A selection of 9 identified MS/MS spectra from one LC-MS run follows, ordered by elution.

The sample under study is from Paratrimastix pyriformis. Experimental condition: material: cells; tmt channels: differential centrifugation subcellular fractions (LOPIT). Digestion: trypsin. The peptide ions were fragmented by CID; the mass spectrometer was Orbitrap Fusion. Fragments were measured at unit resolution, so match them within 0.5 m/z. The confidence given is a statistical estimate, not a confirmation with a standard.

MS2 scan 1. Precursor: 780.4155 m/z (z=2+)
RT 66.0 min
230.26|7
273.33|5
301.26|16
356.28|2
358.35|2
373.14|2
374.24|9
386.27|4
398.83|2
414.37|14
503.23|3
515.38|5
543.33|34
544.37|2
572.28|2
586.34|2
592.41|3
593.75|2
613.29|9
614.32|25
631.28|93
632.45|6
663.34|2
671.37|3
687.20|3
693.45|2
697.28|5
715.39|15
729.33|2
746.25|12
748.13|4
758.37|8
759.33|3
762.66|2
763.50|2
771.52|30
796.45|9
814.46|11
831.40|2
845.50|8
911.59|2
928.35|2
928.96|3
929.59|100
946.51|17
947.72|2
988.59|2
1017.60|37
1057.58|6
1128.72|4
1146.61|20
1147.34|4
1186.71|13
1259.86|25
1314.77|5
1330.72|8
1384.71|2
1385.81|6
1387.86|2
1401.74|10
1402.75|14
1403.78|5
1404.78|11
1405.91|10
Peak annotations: {"374.24": "y3 +QAR", "503.23": "y4 +E", "631.28": "y5 +Q", "746.25": "y6 +D", "845.50": "y7 +V", "946.51": "y8 +T", "1017.60": "y9 +A", "1146.61": "y10 +E", "1259.86": "y11 +L", "301.26": "b1 +[+229.1629]-A", "414.37": "b2 +L", "543.33": "b3 +E", "715.39": "b5 +AT", "814.46": "b6 +V", "929.59": "b7 +D", "1057.58": "b8 +Q", "1186.71": "b9 +E", "1314.77": "b10 +Q", "1385.81": "b11 +A", "356.28": "y3-18", "613.29": "y5-18", "729.33": "y6-17", "1128.72": "y10-18", "796.45": "b6-18", "911.59": "b7-18", "273.33": "a1", "386.27": "a2", "515.38": "a3", "614.32": "y5-17 or b4", "771.52": "p-18^2+", "544.37": "b3 M+1", "632.45": "y5 M+1"}
Sequences that fit:
1. [+229.1629]-ALEATVDQEQAR, probability 99%

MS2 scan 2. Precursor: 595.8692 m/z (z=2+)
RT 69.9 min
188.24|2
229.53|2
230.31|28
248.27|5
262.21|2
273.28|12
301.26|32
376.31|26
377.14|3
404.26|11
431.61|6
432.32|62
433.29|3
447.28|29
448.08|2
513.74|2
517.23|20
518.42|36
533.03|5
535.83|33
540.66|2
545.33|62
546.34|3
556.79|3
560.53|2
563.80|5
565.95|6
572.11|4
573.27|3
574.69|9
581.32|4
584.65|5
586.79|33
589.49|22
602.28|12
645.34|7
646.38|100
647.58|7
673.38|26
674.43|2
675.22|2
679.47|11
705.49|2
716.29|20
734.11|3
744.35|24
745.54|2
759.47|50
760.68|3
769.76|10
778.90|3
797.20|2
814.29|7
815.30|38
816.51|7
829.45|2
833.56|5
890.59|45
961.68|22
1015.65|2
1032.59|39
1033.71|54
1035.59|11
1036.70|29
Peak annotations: {"376.31": "y1 +K[+229.1629]", "447.28": "y2 +A", "518.42": "y3 +A", "589.49": "y4 +A", "646.38": "y5 +G", "759.47": "y6 +I", "890.59": "y7 +M", "301.26": "b1 +[+229.1629]-A", "432.32": "b2 +M", "545.33": "b3 +I", "602.28": "b4 +G", "673.38": "b5 +A", "744.35": "b6 +A", "815.30": "b7 +A", "273.28": "a1", "404.26": "a2", "517.23": "a3", "645.34": "a5", "586.79": "p-18^2+", "377.14": "y1 M+1", "433.29": "b2 M+1", "448.08": "y2 M+1", "546.34": "b3 M+1", "647.58": "y5 M+1", "674.43": "b5 M+1", "745.54": "b6 M+1"}
Sequences that fit:
1. [+229.1629]-AMIGAAAK[+229.1629], probability 99%

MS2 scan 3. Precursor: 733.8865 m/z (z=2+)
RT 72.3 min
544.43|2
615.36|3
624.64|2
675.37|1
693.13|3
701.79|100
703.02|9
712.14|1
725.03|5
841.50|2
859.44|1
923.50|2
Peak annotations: {"544.43": "b3 +[+229.1629]-NTV", "615.36": "b4 +A", "841.50": "b6 +II", "725.03": "p-18^2+"}
Sequences that fit:
1. [+229.1629]-NTVAIIGM[+15.9949]SC[+57.0215]R, probability 90%

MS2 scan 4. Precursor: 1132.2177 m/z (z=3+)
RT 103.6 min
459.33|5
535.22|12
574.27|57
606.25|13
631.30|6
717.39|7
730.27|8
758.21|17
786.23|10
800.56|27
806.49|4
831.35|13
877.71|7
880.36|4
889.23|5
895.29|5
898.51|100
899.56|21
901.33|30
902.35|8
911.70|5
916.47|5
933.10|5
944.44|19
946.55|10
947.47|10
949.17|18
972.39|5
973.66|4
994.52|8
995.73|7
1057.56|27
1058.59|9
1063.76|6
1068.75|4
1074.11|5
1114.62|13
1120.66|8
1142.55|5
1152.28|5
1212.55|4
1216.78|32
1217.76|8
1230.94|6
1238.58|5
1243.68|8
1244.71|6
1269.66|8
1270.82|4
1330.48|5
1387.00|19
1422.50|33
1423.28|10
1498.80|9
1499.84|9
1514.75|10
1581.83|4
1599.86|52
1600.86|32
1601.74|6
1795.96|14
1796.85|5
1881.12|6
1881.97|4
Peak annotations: {"717.39": "y7", "901.33": "y9 +PS", "972.39": "y10 +A", "574.27": "y12^2+ +SS", "1243.68": "y13 +P", "1514.75": "y16 +PSS", "758.21": "y16^2+", "1795.96": "y19 +PPS", "898.51": "y19^2+", "949.17": "y20^2+ +T", "1063.76": "y22^2+ +TQ", "459.33": "b2 +[+229.1629]-TQ", "606.25": "b3 +F", "831.35": "b5 +PQ", "994.52": "b6 +Y", "1269.66": "b8 +FQ", "1498.80": "b10 +TQ", "1599.86": "b11 +T", "800.56": "b11^2+", "1881.12": "b14 +PPS", "1581.83": "b11-18", "1238.58": "b21-18^2+", "1422.50": "b25-18^2+", "902.35": "y9 M+1", "1244.71": "y13 M+1", "1270.82": "b8 M+1", "1499.84": "b10 M+1", "1600.86": "b11 M+1", "1796.85": "y19 M+1", "1881.97": "b14 M+1"}
Sequences that fit:
1. [+229.1629]-TQFPQYFQTQTPPSPSSPSSAPSPSSSSPR, probability 99%

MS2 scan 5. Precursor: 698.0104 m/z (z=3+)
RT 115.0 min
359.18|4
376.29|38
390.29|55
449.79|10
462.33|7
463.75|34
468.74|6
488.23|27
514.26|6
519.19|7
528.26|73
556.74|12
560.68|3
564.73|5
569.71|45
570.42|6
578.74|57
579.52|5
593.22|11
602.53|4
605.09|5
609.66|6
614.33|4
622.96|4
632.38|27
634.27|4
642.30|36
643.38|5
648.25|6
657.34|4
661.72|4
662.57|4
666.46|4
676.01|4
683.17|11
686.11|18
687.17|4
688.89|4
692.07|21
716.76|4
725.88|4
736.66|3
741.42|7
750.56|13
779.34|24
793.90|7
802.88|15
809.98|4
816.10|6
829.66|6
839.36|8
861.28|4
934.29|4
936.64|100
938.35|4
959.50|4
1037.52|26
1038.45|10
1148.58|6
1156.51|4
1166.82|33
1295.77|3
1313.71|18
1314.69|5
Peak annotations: {"462.33": "y3 +WTR", "593.22": "y4 +M", "839.36": "y6 +FV", "936.64": "y7 +P", "468.74": "y7^2+", "1037.52": "y8 +T", "1313.71": "y10 +FE", "657.34": "y10^2+", "725.88": "y11^2+ +H", "802.88": "y13^2+ +PG", "359.18": "b1 +[+229.1629]-E", "488.23": "b2 +E", "642.30": "b4 +PG", "779.34": "b5 +H", "390.29": "b5^2+", "463.75": "b6^2+ +F", "528.26": "b7^2+ +E", "1156.51": "b8 +T", "578.74": "b8^2+", "750.56": "b11^2+ +PFV", "816.10": "b12^2+ +M", "959.50": "b14^2+ +WT", "1148.58": "y9-18", "793.90": "y13-18^2+", "569.71": "b8-18^2+", "614.33": "a4", "643.38": "b4 M+1", "1038.45": "y8 M+1", "1314.69": "y10 M+1"}
Sequences that fit:
1. [+229.1629]-EEPGHFETPFVMWTR, probability 99%

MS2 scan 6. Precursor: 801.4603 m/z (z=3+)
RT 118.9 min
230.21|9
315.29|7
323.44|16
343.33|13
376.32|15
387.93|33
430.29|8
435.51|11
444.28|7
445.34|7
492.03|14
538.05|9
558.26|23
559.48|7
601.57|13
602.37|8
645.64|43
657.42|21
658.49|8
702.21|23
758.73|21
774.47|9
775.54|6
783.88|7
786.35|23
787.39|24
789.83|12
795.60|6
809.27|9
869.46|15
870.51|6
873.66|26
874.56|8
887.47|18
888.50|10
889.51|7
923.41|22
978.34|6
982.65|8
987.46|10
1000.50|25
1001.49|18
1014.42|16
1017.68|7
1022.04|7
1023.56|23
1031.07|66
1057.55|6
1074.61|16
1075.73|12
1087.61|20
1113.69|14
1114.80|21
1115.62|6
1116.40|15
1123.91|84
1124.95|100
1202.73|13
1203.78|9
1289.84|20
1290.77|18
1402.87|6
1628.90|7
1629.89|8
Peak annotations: {"376.32": "y1 +K[+229.1629]", "323.44": "y3^2+ +IR", "774.47": "y4 +E", "387.93": "y4^2+", "1017.68": "y7 +GAD", "1074.61": "y8 +G", "538.05": "y8^2+", "1202.73": "y10 +GA", "1289.84": "y11 +S", "1402.87": "y12 +I", "702.21": "y12^2+", "758.73": "y13^2+ +L", "809.27": "y14^2+ +T", "873.66": "y15^2+ +E", "923.41": "y16^2+ +V", "987.46": "y17^2+ +Q", "343.33": "b1 +[+229.1629]-L", "430.29": "b2 +S", "558.26": "b3 +Q", "657.42": "b4 +V", "786.35": "b5 +E", "887.47": "b6 +T", "444.28": "b6^2+", "1000.50": "b7 +L", "1113.69": "b8 +I", "1628.90": "b15", "1014.42": "b18^2+ +EIR", "1057.55": "y8-17", "869.46": "b6-18", "982.65": "b7-18", "315.29": "a1", "645.64": "y11^2+ or y3", "795.60": "p-18^3+", "658.49": "b4 M+1", "775.54": "y4 M+1", "888.50": "b6 M+1", "1001.49": "b7 M+1", "1075.73": "y8 M+1", "1203.78": "y10 M+1", "1290.77": "y11 M+1", "1629.89": "b15 M+1"}
Sequences that fit:
1. [+229.1629]-LSQVETLISGAGGADEIRK[+229.1629], probability 99%

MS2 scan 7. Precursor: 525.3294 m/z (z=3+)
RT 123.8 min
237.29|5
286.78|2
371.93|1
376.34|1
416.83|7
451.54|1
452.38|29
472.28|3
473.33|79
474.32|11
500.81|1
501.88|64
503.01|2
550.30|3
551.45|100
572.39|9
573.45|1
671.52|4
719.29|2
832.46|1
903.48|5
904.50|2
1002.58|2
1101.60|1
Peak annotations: {"376.34": "y1 +K[+229.1629]", "473.33": "y2 +P", "237.29": "y2^2+", "572.39": "y3 +V", "286.78": "y3^2+", "671.52": "y4 +V", "719.29": "b5", "832.46": "b6 +L", "416.83": "b6^2+", "903.48": "b7 +A", "452.38": "b7^2+", "1002.58": "b8 +V", "501.88": "b8^2+", "1101.60": "b9 +V", "551.45": "b9^2+", "474.32": "y2 M+1", "573.45": "y3 M+1", "904.50": "b7 M+1"}
Sequences that fit:
1. [+229.1629]-AFAEALAVVPK[+229.1629], probability 99%

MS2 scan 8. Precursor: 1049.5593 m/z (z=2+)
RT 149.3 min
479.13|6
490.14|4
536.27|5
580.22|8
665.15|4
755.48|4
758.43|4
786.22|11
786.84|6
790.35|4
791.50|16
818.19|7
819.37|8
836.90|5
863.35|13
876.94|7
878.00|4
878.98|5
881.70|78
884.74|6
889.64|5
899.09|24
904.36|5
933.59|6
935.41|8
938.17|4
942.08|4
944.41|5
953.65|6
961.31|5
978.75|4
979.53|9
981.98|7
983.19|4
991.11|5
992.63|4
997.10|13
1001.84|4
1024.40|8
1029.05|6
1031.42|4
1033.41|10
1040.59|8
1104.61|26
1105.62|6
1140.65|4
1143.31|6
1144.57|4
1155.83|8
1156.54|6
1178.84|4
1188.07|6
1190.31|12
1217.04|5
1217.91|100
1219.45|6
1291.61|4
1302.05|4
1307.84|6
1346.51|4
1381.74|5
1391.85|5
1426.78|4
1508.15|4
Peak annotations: {"881.70": "y8", "1307.84": "y12", "791.50": "b5", "1033.41": "b7 +IE", "1104.61": "b8 +A", "1217.91": "b9 +I", "899.09": "b14^2+", "997.10": "b16^2+ +PV", "1040.59": "p-18^2+", "1105.62": "b8 M+1"}
Sequences that fit:
1. [+229.1629]-AVFEDIEAIPPFHTPVS, probability 90%

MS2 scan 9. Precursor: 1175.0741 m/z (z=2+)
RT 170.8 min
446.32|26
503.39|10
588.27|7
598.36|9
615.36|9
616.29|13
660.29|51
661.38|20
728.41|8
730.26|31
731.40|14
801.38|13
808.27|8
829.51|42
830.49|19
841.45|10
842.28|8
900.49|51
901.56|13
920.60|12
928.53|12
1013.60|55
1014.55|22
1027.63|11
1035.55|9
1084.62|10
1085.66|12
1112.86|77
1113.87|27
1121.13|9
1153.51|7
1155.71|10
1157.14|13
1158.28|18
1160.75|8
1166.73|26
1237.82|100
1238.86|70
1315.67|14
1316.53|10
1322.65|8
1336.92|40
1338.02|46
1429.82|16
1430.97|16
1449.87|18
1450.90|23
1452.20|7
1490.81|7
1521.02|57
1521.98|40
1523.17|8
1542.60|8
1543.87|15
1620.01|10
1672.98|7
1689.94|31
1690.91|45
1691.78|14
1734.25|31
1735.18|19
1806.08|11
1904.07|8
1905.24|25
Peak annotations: {"841.45": "y7", "1027.63": "y9 +SV", "1084.62": "y10 +G", "1155.71": "y11 +A", "1315.67": "y12 +C[+57.0215]", "1429.82": "y13 +N", "1542.60": "y14 +L", "1689.94": "y15 +F", "1904.07": "y17 +VD", "446.32": "b2 +[+229.1629]-TD", "660.29": "b4 +VD", "920.60": "b6 +FL", "1322.65": "b10", "1672.98": "y15-17", "1490.81": "b12-18", "661.38": "b4 M+1", "1316.53": "y12 M+1", "1430.97": "y13 M+1"}
Sequences that fit:
1. [+229.1629]-TDVDFLNC[+57.0215]AGSVFSEFVGR, probability 90%